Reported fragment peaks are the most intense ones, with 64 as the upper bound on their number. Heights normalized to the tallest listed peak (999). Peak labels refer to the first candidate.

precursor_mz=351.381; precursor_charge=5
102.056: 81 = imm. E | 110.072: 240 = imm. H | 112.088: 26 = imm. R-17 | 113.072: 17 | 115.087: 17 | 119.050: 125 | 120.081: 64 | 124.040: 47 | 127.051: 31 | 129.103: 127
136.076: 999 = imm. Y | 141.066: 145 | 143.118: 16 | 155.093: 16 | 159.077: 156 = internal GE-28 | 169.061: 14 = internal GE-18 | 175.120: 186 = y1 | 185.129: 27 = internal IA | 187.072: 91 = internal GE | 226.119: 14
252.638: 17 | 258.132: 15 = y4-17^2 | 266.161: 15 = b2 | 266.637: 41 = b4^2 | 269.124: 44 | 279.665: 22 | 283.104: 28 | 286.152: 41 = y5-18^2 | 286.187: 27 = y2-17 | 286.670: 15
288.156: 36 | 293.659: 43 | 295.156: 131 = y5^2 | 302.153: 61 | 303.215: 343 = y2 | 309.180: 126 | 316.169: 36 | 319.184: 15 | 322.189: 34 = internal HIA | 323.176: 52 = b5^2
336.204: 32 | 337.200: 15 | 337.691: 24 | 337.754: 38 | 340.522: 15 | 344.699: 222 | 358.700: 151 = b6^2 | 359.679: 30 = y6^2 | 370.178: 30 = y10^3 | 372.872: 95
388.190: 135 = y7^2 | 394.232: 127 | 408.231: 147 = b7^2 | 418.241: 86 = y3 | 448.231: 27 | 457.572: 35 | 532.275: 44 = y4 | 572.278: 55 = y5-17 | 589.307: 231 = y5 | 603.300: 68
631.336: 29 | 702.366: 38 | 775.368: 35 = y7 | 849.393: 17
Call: HKEHIAVYGEGNDKR
Reliability: confident
Competing matches: none
Modified residues: none
Explained intensity: 65%
Cleavages seen: 12 of 14
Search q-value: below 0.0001
Order taken from the database: H1-K2, E3-H4

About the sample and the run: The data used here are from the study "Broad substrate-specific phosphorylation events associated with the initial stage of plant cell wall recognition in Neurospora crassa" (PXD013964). The sample is from Neurospora crassa. Recorded for this sample: strain: FGSC 2489; genotype: wild type; medium: Vogel's salts, pre-grown on 2% sucrose; treatment: D-xylose; dose: 2 mM; time: 2 minute. Peptides were produced with trypsin as the protease. Mass spectrometer: Q Exactive.